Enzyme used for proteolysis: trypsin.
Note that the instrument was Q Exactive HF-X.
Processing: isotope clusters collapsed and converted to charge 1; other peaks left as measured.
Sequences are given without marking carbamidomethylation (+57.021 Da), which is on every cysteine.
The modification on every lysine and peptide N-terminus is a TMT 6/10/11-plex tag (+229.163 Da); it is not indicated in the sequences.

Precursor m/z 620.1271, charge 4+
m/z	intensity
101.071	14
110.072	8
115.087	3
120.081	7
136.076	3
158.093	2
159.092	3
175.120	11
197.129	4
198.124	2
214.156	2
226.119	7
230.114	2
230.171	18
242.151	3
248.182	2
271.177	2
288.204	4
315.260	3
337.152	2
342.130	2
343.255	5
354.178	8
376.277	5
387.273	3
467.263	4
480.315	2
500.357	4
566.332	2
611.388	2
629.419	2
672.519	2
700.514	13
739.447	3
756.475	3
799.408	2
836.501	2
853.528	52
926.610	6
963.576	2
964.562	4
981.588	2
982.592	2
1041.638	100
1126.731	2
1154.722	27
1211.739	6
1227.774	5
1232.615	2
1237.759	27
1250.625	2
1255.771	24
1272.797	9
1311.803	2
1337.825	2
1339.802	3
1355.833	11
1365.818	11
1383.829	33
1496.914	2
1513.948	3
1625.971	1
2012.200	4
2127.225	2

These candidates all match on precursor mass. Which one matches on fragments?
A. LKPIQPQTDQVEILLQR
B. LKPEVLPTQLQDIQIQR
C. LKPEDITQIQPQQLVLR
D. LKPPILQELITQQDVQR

Answer: C

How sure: 0.99
Fragment ions:
m/z 175.120: y1
m/z 288.204: y2
m/z 387.273: y3
m/z 500.357: y4
m/z 756.475: y6
m/z 853.528: y7
m/z 981.588: y8
m/z 343.255: b1
m/z 700.514: b2
m/z 926.610: b4
m/z 1041.638: b5
m/z 1154.722: b6
m/z 1255.771: b7
m/z 1383.829: b8
m/z 1496.914: b9
m/z 158.093: y1-NH3
m/z 271.177: y2-NH3
m/z 611.388: y5-NH3
m/z 739.447: y6-NH3
m/z 836.501: y7-NH3
m/z 964.562: y8-NH3
m/z 1237.759: b7-H2O
m/z 1365.818: b8-H2O
m/z 315.260: a1
m/z 672.519: a2
m/z 1126.731: a6
m/z 1227.774: a7
m/z 1355.833: a8
m/z 198.124: int. QP-CO
m/z 214.156: int. QI-CO
m/z 226.119: int. QP
m/z 230.114: int. TQ
m/z 242.151: int. QI
m/z 342.130: int. PED
m/z 354.178: int. QPQ
m/z 467.263: int. QIQP
m/z 566.332: int. PQQLV
m/z 101.071: immonium Q
m/z 230.171: intact tag
m/z 982.592: y8 13C